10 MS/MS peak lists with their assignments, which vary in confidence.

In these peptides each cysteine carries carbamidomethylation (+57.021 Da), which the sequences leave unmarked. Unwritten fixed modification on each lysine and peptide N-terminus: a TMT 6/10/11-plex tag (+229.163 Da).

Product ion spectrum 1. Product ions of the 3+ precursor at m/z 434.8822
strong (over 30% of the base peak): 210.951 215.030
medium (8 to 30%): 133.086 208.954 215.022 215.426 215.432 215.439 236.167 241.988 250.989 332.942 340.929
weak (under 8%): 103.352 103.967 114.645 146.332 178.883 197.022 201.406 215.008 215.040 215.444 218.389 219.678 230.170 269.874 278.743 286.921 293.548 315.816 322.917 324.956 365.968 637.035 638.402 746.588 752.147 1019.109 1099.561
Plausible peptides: unknown

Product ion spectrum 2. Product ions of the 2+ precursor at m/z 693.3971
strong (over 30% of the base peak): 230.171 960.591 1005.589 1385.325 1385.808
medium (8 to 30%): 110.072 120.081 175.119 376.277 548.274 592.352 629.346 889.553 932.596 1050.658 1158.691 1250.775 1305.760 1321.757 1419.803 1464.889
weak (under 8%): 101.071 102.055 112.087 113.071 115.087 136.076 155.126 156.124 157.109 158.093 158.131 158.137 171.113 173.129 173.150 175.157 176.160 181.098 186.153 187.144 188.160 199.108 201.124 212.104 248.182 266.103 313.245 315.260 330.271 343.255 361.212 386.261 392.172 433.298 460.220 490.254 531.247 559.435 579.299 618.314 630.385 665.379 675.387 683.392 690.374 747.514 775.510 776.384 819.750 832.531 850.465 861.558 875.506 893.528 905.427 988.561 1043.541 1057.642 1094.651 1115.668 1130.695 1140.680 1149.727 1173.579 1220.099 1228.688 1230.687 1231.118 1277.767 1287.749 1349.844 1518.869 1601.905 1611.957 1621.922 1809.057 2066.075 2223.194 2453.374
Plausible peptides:
1) LCTVSYGK 35%
Peak identities: 230.17 intact tag, 376.28 y1, 343.26 b1, 136.08 Y immonium, 665.38 y4-H2O, 683.39 y4, 1043.54 y7, 315.26 a1, 433.30 y2

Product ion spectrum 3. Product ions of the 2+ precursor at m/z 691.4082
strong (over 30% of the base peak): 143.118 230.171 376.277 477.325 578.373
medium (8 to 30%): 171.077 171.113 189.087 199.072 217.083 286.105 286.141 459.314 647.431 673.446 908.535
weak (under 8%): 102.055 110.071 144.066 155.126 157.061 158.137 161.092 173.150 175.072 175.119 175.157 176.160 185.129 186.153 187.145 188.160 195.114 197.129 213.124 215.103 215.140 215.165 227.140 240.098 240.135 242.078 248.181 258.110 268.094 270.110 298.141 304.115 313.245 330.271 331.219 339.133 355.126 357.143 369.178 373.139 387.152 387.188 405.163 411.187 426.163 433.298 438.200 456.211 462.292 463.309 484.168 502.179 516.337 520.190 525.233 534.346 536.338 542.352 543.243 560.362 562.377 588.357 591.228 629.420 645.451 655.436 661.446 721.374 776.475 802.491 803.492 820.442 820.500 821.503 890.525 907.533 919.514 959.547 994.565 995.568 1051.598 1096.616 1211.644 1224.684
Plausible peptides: none found

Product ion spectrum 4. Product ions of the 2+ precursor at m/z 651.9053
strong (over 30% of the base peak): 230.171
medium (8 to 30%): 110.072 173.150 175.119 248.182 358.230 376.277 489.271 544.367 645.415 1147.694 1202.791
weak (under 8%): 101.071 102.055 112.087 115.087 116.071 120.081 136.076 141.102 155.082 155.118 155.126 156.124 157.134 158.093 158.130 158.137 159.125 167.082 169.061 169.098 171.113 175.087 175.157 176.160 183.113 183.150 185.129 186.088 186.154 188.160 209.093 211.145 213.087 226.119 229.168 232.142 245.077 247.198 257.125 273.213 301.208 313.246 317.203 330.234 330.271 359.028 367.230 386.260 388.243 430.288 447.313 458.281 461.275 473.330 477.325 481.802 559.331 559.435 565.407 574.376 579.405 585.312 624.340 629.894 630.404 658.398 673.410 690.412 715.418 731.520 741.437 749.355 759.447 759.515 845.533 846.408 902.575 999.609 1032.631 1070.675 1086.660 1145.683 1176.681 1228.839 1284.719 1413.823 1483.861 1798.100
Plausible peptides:
1) SLLDTPAK 80%
Peak identities: 230.17 intact tag, 544.37 y3, 376.28 y1, 645.42 y4, 759.45 b5, 658.40 b4, 317.20 b1, 630.40 a4, 430.29 b2, 447.31 y2, 741.44 b5-H2O

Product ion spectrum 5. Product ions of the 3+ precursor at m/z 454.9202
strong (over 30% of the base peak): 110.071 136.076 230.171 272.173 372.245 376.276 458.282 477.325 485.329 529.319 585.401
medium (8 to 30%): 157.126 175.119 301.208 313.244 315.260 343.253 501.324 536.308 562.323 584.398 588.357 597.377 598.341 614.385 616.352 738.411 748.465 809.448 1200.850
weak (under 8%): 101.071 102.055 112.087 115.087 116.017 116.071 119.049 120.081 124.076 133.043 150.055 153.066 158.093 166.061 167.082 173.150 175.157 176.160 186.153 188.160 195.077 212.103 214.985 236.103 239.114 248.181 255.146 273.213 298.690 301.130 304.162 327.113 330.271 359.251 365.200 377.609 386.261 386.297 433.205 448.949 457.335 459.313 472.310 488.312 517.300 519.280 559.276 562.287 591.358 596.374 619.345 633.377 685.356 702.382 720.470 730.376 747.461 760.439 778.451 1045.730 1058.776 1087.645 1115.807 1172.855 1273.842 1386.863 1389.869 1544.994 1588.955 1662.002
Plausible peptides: no peptide assigned

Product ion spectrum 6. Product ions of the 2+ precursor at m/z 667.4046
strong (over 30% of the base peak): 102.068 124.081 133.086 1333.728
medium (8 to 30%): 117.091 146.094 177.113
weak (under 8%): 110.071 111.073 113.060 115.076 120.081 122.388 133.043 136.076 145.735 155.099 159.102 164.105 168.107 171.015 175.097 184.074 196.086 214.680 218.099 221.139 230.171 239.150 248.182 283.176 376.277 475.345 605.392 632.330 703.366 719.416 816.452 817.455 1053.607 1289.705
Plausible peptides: not identified

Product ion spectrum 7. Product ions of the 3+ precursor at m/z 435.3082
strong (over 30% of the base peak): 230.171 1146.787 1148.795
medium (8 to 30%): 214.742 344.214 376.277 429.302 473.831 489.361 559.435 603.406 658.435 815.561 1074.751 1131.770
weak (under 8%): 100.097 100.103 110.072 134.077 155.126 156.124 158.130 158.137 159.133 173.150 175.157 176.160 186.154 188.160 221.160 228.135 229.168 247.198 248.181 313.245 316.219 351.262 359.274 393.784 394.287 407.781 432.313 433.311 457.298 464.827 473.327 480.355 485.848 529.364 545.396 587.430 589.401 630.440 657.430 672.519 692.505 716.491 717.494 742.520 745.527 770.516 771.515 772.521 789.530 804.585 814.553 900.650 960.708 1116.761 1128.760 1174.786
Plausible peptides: not identified

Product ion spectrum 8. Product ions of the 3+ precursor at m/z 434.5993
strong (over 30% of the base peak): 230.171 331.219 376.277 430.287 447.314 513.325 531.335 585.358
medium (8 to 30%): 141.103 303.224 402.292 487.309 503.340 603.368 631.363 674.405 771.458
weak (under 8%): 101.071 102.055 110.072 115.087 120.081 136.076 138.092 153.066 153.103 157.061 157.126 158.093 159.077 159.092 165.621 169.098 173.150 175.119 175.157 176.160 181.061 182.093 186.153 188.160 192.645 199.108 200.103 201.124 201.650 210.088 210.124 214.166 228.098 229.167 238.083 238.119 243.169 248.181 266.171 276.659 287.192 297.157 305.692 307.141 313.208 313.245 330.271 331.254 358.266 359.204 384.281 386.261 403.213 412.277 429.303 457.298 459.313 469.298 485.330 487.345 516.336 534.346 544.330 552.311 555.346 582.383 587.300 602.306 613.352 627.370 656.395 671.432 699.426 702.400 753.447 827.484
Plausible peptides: unidentified

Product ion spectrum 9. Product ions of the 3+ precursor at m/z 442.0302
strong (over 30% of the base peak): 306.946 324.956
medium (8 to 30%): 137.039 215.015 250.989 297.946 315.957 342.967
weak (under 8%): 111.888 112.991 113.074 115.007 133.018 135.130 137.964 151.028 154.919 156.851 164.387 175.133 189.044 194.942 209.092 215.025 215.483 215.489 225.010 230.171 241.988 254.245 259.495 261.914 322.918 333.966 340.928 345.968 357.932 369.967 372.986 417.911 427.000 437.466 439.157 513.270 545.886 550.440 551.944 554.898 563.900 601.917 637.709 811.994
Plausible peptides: no peptide assigned

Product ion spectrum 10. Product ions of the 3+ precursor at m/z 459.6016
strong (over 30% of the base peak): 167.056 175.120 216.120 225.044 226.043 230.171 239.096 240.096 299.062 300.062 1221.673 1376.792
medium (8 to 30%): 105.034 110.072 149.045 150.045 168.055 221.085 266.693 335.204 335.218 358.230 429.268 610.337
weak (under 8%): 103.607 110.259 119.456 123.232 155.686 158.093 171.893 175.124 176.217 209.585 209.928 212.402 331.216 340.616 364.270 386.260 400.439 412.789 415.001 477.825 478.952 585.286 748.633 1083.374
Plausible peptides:
1) QAASEEKR 70%
Peak identities: 1376.79 p, 230.17 intact tag, 175.12 y1, 358.23 b1, 266.69 y2^2+, 429.27 b2, 158.09 y1-NH3, 331.22 y3^2+

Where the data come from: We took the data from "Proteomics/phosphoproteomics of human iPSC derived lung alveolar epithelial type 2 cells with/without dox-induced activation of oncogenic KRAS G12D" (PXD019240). The analysed material came from Homo sapiens. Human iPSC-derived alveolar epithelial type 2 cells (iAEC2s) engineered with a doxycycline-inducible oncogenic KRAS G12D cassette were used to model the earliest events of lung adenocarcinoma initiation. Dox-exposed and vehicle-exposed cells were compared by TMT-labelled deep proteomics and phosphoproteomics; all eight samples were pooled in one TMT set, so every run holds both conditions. Proteolysis: trypsin. Data were collected on Q Exactive HF-X. The peak lists were processed by MaxQuant, which moves fragments of known charge to their 1+ m/z.